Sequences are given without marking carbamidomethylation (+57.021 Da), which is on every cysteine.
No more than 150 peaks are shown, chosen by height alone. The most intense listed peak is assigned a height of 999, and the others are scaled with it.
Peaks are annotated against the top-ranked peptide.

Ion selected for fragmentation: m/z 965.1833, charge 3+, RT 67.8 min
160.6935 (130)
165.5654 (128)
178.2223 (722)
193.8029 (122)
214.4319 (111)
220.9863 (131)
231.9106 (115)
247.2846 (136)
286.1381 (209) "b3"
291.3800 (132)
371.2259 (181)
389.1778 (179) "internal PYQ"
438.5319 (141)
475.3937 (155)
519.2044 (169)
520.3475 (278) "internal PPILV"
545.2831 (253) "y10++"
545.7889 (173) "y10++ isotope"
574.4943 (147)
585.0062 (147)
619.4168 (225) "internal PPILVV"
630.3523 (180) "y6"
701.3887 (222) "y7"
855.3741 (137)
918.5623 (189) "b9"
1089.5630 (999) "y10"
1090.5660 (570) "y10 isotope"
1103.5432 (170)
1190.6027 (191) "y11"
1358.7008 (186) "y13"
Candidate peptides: {"VEGLPPILVVSTTNDPATPYQAGVDLAR": "90%"}
Mass error: +1.7 ppm
Bond coverage: 7 of 27
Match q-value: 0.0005
Precursor neutral mass: 2892.528 Da
Order not fixed by the main ion series: V1-G3, L4-V9, V10-D15, P16-A17, P19-Q21, G23-R28

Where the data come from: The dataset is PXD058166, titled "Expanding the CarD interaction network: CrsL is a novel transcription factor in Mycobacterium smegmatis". The sample analysed here came from Mycolicibacterium smegmatis. FLAG pull-downs were used to find interaction partners of the essential transcription factor CarD and of ApeB in Mycobacterium smegmatis. Eluates from CarD-FLAG, ApeB-FLAG and untagged wild-type strains were analysed at exponential and stationary growth phase, one run each. Sample conditions: material: cells; genotype: CarD-FLAG; treatment: anhydrotetracycline induction; dose: 1 ng/mL anhydrotetracycline; time: stationary phase (24 h); medium: Middlebrook 7H9 with 0.2% glycerol and 0.05% Tween 80; extract: anti-FLAG immunoprecipitation eluate. Cleavage enzyme: trypsin. Spectra were acquired by HCD fragmentation; the instrument was Orbitrap Fusion Lumos.